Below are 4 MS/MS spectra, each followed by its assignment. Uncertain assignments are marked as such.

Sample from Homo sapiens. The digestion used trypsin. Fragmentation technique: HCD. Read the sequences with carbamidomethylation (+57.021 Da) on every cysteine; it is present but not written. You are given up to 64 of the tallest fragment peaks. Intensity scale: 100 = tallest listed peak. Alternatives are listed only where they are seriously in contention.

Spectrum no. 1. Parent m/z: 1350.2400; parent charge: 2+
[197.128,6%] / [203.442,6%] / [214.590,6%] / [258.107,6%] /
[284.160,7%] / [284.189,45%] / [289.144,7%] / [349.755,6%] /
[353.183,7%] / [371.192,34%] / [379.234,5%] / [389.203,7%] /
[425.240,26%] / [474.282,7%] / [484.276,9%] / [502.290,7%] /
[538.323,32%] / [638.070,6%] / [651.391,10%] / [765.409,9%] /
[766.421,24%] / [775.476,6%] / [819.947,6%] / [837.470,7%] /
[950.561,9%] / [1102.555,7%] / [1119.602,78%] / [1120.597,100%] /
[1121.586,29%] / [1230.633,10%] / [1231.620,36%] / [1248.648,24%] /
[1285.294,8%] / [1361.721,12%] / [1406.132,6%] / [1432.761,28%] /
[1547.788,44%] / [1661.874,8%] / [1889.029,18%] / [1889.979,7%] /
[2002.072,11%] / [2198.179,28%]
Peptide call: ISTSLPVLDLIDAIQ(+0.98)PGSINYDLLK
Posterior probability: 75%
Could also be: ISTSLPVLDLIDAIQPGSIN(+0.98)YDLLK, probability 10%
The peaks do not settle the modification site.
Protein's organism: Homo sapiens
Fragment assignments, taking the likeliest candidate:
[197.128,6%] (internal-PV) / [203.442,6%] (?) / [214.590,6%] (?) / [258.107,6%] (?) /
[284.160,7%] (b3-H2O) / [284.189,45%] (?) / [289.144,7%] (?) / [349.755,6%] (?) /
[353.183,7%] (?) / [371.192,34%] (b4-H2O) / [379.234,5%] (?) / [389.203,7%] (b4) /
[425.240,26%] (internal-PVLD) / [474.282,7%] (?) / [484.276,9%] (b5-H2O) / [502.290,7%] (b5) /
[538.323,32%] (internal-PVLDL) / [638.070,6%] (?) / [651.391,10%] (?) / [765.409,9%] (y6) /
[766.421,24%] (?) / [775.476,6%] (?) / [819.947,6%] (?) / [837.470,7%] (?) /
[950.561,9%] (?) / [1102.555,7%] (?) / [1119.602,78%] (y10) / [1120.597,100%] (y10 isotope) /
[1121.586,29%] (?) / [1230.633,10%] (y11-H2O) / [1231.620,36%] (y11-NH3) / [1248.648,24%] (y11) /
[1285.294,8%] (?) / [1361.721,12%] (y12) / [1406.132,6%] (?) / [1432.761,28%] (y13) /
[1547.788,44%] (y14) / [1661.874,8%] (?) / [1889.029,18%] (?) / [1889.979,7%] (?) /
[2002.072,11%] (y18) / [2198.179,28%] (y20)

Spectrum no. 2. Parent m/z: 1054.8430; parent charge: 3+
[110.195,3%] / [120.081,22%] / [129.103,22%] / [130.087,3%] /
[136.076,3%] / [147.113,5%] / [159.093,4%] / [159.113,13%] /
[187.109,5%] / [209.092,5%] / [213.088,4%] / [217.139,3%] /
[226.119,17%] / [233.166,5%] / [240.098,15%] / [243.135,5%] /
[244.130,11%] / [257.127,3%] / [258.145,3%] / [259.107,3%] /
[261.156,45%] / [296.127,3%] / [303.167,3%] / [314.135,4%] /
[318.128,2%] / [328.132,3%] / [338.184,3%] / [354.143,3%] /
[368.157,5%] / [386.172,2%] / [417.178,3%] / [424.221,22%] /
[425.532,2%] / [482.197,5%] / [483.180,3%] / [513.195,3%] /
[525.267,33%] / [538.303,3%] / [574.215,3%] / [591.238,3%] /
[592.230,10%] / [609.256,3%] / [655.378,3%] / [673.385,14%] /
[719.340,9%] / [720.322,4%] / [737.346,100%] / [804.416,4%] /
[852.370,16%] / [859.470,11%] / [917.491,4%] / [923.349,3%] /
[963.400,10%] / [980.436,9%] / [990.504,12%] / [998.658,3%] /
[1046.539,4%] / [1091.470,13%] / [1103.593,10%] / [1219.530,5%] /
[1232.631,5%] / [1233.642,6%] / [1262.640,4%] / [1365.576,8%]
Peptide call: SVASSKLWMLEFSAFLEQQQDPDTYNK
Posterior probability: 99%
Could also be: nothing close
Mods: none; Precursor mass error: +1.8 ppm; Cleavages seen: 15 of 26; Protein's organism: Homo sapiens; Residues the ladder does not order: S1-V2, S4-L7, F12-L16, E17-Q19, P22-D23
Fragment assignments:
[110.195,3%] (?) / [120.081,22%] (imm. F) / [129.103,22%] (y1-H2O) / [130.087,3%] (y1-NH3) /
[136.076,3%] (imm. Y) / [147.113,5%] (y1) / [159.093,4%] (imm. W) / [159.113,13%] (a2) /
[187.109,5%] (b2) / [209.092,5%] (?) / [213.088,4%] (internal-DP) / [217.139,3%] (?) /
[226.119,17%] (?) / [233.166,5%] (?) / [240.098,15%] (?) / [243.135,5%] (internal-LE) /
[244.130,11%] (y2-NH3) / [257.127,3%] (internal-QQ) / [258.145,3%] (b3) / [259.107,3%] (?) /
[261.156,45%] (y2) / [296.127,3%] (internal-PDT-H2O) / [303.167,3%] (internal-SSK) / [314.135,4%] (internal-PDT) /
[318.128,2%] (internal-WM) / [328.132,3%] (?) / [338.184,3%] (?) / [354.143,3%] (?) /
[368.157,5%] (?) / [386.172,2%] (?) / [417.178,3%] (?) / [424.221,22%] (y3) /
[425.532,2%] (?) / [482.197,5%] (y8-NH3^2+) / [483.180,3%] (?) / [513.195,3%] (?) /
[525.267,33%] (y4) / [538.303,3%] (?) / [574.215,3%] (?) / [591.238,3%] (internal-PDTYN) /
[592.230,10%] (?) / [609.256,3%] (?) / [655.378,3%] (b7-H2O) / [673.385,14%] (b7) /
[719.340,9%] (y6-H2O) / [720.322,4%] (y6-NH3) / [737.346,100%] (y6) / [804.416,4%] (?) /
[852.370,16%] (y7) / [859.470,11%] (b8) / [917.491,4%] (?) / [923.349,3%] (?) /
[963.400,10%] (y8-NH3) / [980.436,9%] (y8) / [990.504,12%] (b9) / [998.658,3%] (?) /
[1046.539,4%] (?) / [1091.470,13%] (y9-NH3) / [1103.593,10%] (b10) / [1219.530,5%] (y10-NH3) /
[1232.631,5%] (b11) / [1233.642,6%] (b11 isotope) / [1262.640,4%] (?) / [1365.576,8%] (y11)

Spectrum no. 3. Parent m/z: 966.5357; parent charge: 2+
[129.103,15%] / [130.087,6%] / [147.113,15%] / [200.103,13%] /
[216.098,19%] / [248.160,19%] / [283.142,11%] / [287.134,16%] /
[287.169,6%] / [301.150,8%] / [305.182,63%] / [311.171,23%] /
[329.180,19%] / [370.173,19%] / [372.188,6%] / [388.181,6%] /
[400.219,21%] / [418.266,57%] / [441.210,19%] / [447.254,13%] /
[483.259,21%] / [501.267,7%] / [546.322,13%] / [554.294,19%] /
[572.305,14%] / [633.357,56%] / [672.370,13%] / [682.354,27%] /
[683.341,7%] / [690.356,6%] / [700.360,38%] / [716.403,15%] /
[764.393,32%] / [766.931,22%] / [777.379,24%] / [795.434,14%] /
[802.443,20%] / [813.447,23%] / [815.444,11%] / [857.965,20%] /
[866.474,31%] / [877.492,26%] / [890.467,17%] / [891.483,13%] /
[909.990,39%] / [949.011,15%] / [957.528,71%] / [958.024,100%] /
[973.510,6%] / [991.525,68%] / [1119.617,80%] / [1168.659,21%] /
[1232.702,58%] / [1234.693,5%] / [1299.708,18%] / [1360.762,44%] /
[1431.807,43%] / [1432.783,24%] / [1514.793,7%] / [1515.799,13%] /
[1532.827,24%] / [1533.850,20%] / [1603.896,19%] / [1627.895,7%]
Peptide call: ISQATAQIKNLMSQLGTK
Posterior probability: 99%
Could also be: nothing close
Mods: none; Precursor mass error: +3.0 ppm; Cleavages seen: 16 of 17; Protein's organism: Homo sapiens; Residues the ladder does not order: N10-L11
Fragment assignments:
[129.103,15%] (y1-H2O) / [130.087,6%] (y1-NH3) / [147.113,15%] (y1) / [200.103,13%] (internal-QA) /
[216.098,19%] (internal-SQ) / [248.160,19%] (y2) / [283.142,11%] (internal-QAT-H2O) / [287.134,16%] (internal-SQA) /
[287.169,6%] (y3-H2O) / [301.150,8%] (internal-QAT) / [305.182,63%] (y3) / [311.171,23%] (b3-H2O) /
[329.180,19%] (b3) / [370.173,19%] (?) / [372.188,6%] (internal-QATA) / [388.181,6%] (internal-SQAT) /
[400.219,21%] (b4) / [418.266,57%] (y4) / [441.210,19%] (?) / [447.254,13%] (?) /
[483.259,21%] (b5-H2O) / [501.267,7%] (b5) / [546.322,13%] (y5) / [554.294,19%] (b6-H2O) /
[572.305,14%] (b6) / [633.357,56%] (y6) / [672.370,13%] (y12-NH3^2+) / [682.354,27%] (b7-H2O) /
[683.341,7%] (b7-NH3) / [690.356,6%] (?) / [700.360,38%] (b7) / [716.403,15%] (y13^2+) /
[764.393,32%] (y7) / [766.931,22%] (y14^2+) / [777.379,24%] (?) / [795.434,14%] (b8-H2O) /
[802.443,20%] (y15^2+) / [813.447,23%] (b8) / [815.444,11%] (?) / [857.965,20%] (y16-NH3^2+) /
[866.474,31%] (y16^2+) / [877.492,26%] (?) / [890.467,17%] (?) / [891.483,13%] (?) /
[909.990,39%] (y17^2+) / [949.011,15%] (?) / [957.528,71%] (precursor-H2O^2+) / [958.024,100%] (precursor-NH3^2+) /
[973.510,6%] (y9-H2O) / [991.525,68%] (y9) / [1119.617,80%] (y10) / [1168.659,21%] (b11) /
[1232.702,58%] (y11) / [1234.693,5%] (?) / [1299.708,18%] (b12) / [1360.762,44%] (y12) /
[1431.807,43%] (y13) / [1432.783,24%] (?) / [1514.793,7%] (b14) / [1515.799,13%] (?) /
[1532.827,24%] (?) / [1533.850,20%] (?) / [1603.896,19%] (y15) / [1627.895,7%] (b15)

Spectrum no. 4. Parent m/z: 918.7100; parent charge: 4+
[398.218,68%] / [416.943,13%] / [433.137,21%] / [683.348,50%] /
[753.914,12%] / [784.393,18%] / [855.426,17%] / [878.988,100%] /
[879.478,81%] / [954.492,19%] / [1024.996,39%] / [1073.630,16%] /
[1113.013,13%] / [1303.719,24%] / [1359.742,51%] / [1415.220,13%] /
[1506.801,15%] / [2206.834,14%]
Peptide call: IQLKPEQFSSYLTSPDVGFSSYELVATPHNTSK as its M+1 isotope
Posterior probability: 25%
Could also be: IQ(+0.98)LKPEQFSSYLTSPDVGFSSYELVATPHNTSK, probability 20%; IQLKPEQ(+0.98)FSSYLTSPDVGFSSYELVATPHNTSK, probability 15%
Fragment assignments, taking the likeliest candidate:
[398.218,68%] (?) / [416.943,13%] (?) / [433.137,21%] (?) / [683.348,50%] (y6) /
[753.914,12%] (?) / [784.393,18%] (y7) / [855.426,17%] (y8) / [878.988,100%] (?) /
[879.478,81%] (?) / [954.492,19%] (y9) / [1024.996,39%] (y19^2+) / [1073.630,16%] (?) /
[1113.013,13%] (?) / [1303.719,24%] (?) / [1359.742,51%] (?) / [1415.220,13%] (?) /
[1506.801,15%] (?) / [2206.834,14%] (?)